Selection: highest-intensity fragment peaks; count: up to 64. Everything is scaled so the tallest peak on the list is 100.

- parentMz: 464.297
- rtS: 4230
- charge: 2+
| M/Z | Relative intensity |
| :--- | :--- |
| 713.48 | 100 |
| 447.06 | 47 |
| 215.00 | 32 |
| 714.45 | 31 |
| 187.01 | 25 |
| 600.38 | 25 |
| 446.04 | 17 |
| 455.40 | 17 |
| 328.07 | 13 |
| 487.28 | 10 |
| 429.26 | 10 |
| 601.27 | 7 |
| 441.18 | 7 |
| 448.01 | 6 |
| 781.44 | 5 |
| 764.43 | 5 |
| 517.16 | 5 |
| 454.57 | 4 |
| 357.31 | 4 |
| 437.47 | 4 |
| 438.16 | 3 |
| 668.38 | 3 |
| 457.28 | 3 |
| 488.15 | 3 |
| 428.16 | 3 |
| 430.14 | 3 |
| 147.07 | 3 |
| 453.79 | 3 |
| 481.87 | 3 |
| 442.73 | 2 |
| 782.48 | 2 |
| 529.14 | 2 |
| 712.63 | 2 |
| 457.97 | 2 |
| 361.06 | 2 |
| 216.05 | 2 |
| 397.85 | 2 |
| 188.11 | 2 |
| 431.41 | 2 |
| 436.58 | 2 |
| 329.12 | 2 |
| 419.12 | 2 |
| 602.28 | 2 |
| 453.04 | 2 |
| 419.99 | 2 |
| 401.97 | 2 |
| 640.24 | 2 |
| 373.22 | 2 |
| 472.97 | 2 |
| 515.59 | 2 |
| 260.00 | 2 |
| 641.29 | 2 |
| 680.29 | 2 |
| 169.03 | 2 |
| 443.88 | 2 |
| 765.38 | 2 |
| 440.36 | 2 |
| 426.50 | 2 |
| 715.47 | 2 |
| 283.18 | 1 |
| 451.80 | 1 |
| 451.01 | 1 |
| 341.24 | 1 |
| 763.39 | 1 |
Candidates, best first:
1) DVLLNLLK (very strong, 99%)
Share of listed intensity explained: 64%
Bonds covered: 5 of 7
Precursor neutral mass: 926.579 Da
Fragment ions: y1 at 147.07, a2 at 187.01, b2 at 215.00, b3 at 328.07, y6^2 at 357.31, b4 at 441.18, parent-18^2 at 455.40, y4 at 487.28, y4 iso1 at 488.15, y5 at 600.38, y5 iso1 at 601.27, b6 at 668.38, y6 at 713.48, y6 iso1 at 714.45, b7-17 at 764.43, b7-17 iso1 at 765.38, b7 at 781.44, b7 iso1 at 782.48

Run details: Peptides were generated by digestion with trypsin. Peptides were fragmented with CID. Fragment tolerance: 0.5 m/z.